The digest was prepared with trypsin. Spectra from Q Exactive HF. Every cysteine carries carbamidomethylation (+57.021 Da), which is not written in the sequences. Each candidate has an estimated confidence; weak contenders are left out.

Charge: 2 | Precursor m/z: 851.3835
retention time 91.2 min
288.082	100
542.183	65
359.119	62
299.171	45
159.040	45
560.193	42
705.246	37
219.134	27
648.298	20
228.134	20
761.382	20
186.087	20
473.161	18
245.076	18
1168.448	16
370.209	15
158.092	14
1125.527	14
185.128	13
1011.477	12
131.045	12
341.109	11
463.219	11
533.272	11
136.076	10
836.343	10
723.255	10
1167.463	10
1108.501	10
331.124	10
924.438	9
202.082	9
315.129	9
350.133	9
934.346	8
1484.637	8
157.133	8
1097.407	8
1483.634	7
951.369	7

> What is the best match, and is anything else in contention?
[+43.0058]-DEANSYLDYAINALS
Est. probability: 0.90

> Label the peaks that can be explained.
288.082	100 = b2+
542.183	65 = b5-H2O+
359.119	62 = b3+
299.171	45 = internal AIN
159.040	45 = b1+
560.193	42 = b5+
705.246	37 = b6-H2O+
219.134	27 = y2+
648.298	20 = ?
228.134	20 = internal IN
761.382	20 = ?
186.087	20 = internal AN
473.161	18 = b4+
245.076	18 = ?
1168.448	16 = b10-NH3+
370.209	15 = internal AINA
158.092	14 = internal AN-CO
1125.527	14 = ?
185.128	13 = internal AI
1011.477	12 = ?
131.045	12 = a1+
341.109	11 = b3-H2O+
463.219	11 = internal LDYA
533.272	11 = ?
136.076	10 = immonium Y
836.343	10 = b7+
723.255	10 = b6+
1167.463	10 = b10-H2O+
1108.501	10 = ?
331.124	10 = a3+
924.438	9 = ?
202.082	9 = internal NS
315.129	9 = internal EAN
350.133	9 = internal DYA
934.346	8 = b8-NH3+
1484.637	8 = b13+ isotope
157.133	8 = internal AI-CO
1097.407	8 = b9-NH3+
1483.634	7 = b13+
951.369	7 = b8+

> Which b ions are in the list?
b1, b2, b3, b4, b5, b6, b7, b8 and b13.